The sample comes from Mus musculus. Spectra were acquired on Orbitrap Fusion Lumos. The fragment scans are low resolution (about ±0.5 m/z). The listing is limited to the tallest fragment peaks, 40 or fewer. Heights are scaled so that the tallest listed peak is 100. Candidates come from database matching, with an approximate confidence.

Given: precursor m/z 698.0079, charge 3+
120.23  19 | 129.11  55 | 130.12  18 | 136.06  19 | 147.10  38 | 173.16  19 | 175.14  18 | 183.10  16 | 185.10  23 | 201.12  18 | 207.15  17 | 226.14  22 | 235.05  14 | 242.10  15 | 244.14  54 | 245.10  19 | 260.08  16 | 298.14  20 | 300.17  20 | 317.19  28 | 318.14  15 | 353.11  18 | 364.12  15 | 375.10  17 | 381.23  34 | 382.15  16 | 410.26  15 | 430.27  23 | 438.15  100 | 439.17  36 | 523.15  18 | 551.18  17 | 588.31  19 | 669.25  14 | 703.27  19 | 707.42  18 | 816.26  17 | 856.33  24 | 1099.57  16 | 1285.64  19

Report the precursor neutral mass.
Computed: 2091.002 Da. Method: (m/z − 1.00728) × 3.

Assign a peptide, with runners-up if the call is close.
FSM[+15.9949]PSLKGEGPELDVNMPK (confident, 99%)

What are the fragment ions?
129.11 is y1-H2O, 147.10 is y1, 207.15 is a2, 226.14 is y2-H2O, 235.05 is b2, 244.14 is y2, 364.12 is b3-H2O, 375.10 is y3, 588.31 is y5, 703.27 is y6, 707.42 is y13++, 856.33 is y16++, 1099.57 is y10, 1285.64 is y12